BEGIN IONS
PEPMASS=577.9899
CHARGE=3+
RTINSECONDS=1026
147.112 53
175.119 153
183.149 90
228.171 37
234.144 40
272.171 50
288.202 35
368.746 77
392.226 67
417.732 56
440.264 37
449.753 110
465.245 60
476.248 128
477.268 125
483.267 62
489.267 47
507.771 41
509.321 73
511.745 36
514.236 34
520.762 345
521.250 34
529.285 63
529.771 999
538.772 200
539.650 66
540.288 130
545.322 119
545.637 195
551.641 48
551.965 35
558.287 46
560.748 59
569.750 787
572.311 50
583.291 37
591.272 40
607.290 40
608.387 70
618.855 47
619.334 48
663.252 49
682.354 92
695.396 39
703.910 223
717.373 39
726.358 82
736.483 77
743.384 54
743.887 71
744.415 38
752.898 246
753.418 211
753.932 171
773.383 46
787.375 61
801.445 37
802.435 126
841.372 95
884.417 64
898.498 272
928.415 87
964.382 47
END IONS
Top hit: AGPGPAVAAAAAGGSLVPAAR
Chance of being right: 60%
Neutral mass: 1730.948 Da
Peak assignments: y10 898.498; y8-NH3 753.418; y18^2+ 753.932; y1 175.119; y19^2+ 802.435; y10^2+ 449.753; parent-NH3^3+ 572.311

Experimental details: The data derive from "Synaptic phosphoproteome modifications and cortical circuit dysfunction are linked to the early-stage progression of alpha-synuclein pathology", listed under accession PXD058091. Sample organism: Mus musculus. The sample: strain: C57; material: sensorimotor cortex homogenate; treatment: monomeric alpha-synuclein (control); time: 3 months post-injection; extract: phosphopeptide enrichment (PolyMAC). Proteolysis was carried out with trypsin. Instrument: Orbitrap Fusion Lumos (fragmentation by HCD).